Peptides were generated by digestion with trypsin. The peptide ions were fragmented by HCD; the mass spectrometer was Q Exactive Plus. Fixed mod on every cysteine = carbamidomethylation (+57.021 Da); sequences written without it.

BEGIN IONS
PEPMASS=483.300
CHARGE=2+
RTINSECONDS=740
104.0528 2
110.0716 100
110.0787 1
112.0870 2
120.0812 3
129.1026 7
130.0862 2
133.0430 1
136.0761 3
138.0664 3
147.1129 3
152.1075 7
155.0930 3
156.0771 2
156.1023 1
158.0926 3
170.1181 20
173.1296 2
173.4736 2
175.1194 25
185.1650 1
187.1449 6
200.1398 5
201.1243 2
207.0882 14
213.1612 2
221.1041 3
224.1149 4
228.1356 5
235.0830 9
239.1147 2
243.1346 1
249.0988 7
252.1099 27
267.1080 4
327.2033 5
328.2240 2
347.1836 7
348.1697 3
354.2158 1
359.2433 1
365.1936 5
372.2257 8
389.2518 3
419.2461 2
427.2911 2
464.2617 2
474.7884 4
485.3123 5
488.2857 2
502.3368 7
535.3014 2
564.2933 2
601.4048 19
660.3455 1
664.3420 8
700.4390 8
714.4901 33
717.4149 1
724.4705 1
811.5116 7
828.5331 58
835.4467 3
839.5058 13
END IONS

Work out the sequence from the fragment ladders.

The precursor is at m/z 483.300, its charge is 2+, and its neutral mass is 964.585 Da.

y ions read from the C-terminal end; the starting point is water plus a proton (19.018):
y1 175.1194: +156.1016 = R
y? 389.2518: +214.1324 = perhaps L/I + T (order unknown)
y? 502.3368: +113.0850 = L/I
y? 601.4048: +99.0680 = V
y? 714.4901: +113.0853 = L/I
y? 828.5331: +114.0430 = N
From the last y ion up to MH+: 137.06 = H

b series, read from the N-terminus, starting from a proton (1.007):
b2 252.1099: +251.1026 = perhaps H + N (order unknown)
b3 365.1936: +113.0837 = L/I
b4 464.2617: +99.0681 = V
From: last b ion; to: whole peptide (MH+ - H2O); difference: 483.32 = a gap (residues unknown)

So far the sequence reads HNLVL<gap 214.1324>R, with masses in place of the unread parts. I and L are not distinguished.

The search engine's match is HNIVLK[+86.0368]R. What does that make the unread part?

- K[+86.0368]: calculated 214.132, observed 214.1324
Total: 964.582 Da calculated, 964.585 Da from the precursor.

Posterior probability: 90%
Fragment matches:
mz,ion
110.0716,imm. H
112.0870,imm. R-17
158.0926,y1-17
175.1194,y1
185.1650,int IV-28
200.1398,int NI-28
213.1612,int IV
224.1149,a2
228.1356,int NI
235.0830,b2-17
252.1099,b2
327.2033,int NIV
328.2240,int LK[+86.0368]
347.1836,b3-18
348.1697,b3-17
365.1936,b3
372.2257,y2-17
389.2518,y2
427.2911,int VLK[+86.0368]
464.2617,b4
474.7884,precursor-17^2
485.3123,y3-17
502.3368,y3
601.4048,y4
714.4901,y5
811.5116,y6-17
828.5331,y6